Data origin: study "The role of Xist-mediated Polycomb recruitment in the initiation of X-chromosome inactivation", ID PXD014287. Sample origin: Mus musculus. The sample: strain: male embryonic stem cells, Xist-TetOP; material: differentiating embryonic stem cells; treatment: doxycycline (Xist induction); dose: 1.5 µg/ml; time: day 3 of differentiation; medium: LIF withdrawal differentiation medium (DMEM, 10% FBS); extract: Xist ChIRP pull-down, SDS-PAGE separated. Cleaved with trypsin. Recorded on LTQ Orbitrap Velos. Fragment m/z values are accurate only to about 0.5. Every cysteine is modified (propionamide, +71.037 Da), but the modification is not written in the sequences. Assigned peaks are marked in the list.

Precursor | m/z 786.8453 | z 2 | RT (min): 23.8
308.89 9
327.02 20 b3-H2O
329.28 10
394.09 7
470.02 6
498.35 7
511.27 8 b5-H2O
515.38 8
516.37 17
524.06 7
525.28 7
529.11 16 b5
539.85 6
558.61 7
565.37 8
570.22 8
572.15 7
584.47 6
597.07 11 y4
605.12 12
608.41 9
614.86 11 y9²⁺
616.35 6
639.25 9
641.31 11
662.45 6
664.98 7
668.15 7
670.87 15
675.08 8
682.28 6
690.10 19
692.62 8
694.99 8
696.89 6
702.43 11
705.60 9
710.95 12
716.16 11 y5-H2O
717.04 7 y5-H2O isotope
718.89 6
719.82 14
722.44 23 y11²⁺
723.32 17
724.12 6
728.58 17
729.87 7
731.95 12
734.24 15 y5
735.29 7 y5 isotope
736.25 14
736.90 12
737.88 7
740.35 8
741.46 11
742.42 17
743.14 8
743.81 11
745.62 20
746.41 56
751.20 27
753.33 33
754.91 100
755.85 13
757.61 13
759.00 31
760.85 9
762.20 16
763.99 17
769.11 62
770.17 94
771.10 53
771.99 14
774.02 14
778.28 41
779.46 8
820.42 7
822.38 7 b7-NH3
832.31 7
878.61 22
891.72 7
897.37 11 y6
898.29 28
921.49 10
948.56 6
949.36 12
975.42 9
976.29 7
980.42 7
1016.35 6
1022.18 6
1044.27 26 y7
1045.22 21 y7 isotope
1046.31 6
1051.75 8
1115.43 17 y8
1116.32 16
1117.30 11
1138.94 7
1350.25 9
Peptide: ESQLAFYHCM(ox)EK - very likely
Elemental formula: C68H101N17O22S2
Monoisotopic mass: 1571.6749 Da
Intensity explained: 14%
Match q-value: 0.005
Protein match: Msx2-interacting protein (Spen, Q62504)
Position in protein: 591-602
Taxon: Mus musculus
Neutral mass: 1571.676 Da